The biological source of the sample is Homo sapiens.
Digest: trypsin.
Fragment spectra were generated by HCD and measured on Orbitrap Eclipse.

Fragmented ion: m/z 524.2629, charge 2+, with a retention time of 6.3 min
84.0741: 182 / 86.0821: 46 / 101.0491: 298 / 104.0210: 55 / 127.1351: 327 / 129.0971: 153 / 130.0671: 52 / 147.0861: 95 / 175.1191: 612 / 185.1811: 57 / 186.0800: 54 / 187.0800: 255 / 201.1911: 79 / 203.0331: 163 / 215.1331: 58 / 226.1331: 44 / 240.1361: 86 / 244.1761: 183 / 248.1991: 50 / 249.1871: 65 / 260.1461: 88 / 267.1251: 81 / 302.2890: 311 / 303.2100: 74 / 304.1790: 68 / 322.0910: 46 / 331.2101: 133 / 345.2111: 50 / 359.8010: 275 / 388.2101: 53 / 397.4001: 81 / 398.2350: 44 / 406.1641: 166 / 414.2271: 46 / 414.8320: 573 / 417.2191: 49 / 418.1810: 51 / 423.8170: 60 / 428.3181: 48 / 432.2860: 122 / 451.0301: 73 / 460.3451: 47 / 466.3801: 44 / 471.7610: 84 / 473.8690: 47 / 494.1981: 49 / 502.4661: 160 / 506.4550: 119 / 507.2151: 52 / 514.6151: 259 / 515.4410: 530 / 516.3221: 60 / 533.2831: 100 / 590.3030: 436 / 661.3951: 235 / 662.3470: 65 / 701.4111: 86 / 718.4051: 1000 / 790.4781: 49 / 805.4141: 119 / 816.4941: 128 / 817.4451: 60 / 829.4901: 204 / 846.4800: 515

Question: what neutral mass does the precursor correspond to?
(m/z − 1.00728) × 2 = 1046.511 Da.

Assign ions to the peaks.
175.1191: y1 +R | 331.2101: y2 +R | 590.3030: y5 +DSG | 718.4051: y6 +K

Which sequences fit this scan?
  EAEKDSGRR, probability 0.99

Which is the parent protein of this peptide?
Isoform 4 of Lysine-specific demethylase 2B (KDM2B, Q8NHM5-4), residues 2 to 10.

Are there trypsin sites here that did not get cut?
2 missed, following K4 and R8.

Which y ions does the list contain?
y1, y2, y5 and y6.

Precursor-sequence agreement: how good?
Compared with the calculated m/z (524.2625), the error amounts to +0.7 ppm.